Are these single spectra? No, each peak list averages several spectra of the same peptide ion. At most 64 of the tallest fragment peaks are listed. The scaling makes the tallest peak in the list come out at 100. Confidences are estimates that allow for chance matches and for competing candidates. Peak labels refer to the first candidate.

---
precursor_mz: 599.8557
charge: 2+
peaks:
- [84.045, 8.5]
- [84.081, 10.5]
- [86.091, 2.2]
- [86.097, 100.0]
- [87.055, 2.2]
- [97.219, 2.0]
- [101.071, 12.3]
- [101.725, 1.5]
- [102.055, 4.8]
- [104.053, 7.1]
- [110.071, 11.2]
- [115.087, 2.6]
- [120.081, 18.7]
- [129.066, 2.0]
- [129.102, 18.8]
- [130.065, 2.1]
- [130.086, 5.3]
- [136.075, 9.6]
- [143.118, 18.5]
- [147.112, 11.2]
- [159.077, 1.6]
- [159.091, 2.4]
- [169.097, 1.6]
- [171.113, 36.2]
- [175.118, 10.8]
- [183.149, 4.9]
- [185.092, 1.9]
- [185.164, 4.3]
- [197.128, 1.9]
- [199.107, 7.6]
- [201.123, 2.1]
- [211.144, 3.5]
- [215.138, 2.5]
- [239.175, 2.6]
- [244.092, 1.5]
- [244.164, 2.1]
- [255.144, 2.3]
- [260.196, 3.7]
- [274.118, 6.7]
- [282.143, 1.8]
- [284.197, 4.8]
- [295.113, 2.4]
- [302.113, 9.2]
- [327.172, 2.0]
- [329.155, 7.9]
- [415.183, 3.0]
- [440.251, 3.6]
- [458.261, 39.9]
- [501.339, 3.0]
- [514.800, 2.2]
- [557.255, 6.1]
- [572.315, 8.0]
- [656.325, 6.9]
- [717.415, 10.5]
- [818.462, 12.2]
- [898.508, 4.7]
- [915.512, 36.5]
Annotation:
  86.097 Imm-L/I
  458.261 y9^2
  915.512 y9
  171.113 b2
  129.102 y1-H2O
  143.118 a2
  818.462 y8
  147.112 y1
  717.415 y7
  84.081 Imm-K-NH3
  199.107 int(PT)
  557.255 int(PTTDAA)
  130.086 y1-NH3
  183.149 int(LP-CO)
  284.197 b3
  260.196 y2
  211.144 int(LP)
  501.339 y5
  415.183 int(PTTD)
  514.800 y10^2
Best hit: GILPTTDAAVLK (0.99)
Modifications: none | Elemental formula: C54H95N13O17 | Matched intensity: 66% | Protein's organism: Escherichia coli

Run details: Organism of origin: Escherichia coli. The spectra were recorded with HCD fragmentation.